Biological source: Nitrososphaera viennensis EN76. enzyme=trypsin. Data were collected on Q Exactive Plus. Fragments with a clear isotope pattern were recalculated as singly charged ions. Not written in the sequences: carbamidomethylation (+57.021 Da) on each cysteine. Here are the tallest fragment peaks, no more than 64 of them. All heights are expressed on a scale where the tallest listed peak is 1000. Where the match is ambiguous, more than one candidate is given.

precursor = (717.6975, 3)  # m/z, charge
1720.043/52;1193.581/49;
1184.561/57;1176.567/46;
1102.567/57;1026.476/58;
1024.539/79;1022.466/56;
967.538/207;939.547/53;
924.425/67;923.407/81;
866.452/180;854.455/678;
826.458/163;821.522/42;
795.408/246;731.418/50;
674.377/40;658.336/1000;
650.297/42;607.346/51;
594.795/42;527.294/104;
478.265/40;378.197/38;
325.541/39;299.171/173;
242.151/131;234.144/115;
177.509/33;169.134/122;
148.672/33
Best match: RIAEGMPVLGTCAGMIM(+15.99)LSK, moderate, 70%; RIAEGMPVLGTCAGM(+15.99)IMLSK, very low, 30%
The doubt is over which residue is modified.
Species: Nitrososphaera viennensis
Peak labels (top candidate):
* 234.144 = y2
* 607.346 = y5
* 795.408 = y7
* 866.452 = y8
* 1026.476 = y9
* 527.294 = b5
* 658.336 = b6
* 378.197 = b7(2+)
* 854.455 = b8
* 967.538 = b9
* 826.458 = a8
* 939.547 = a9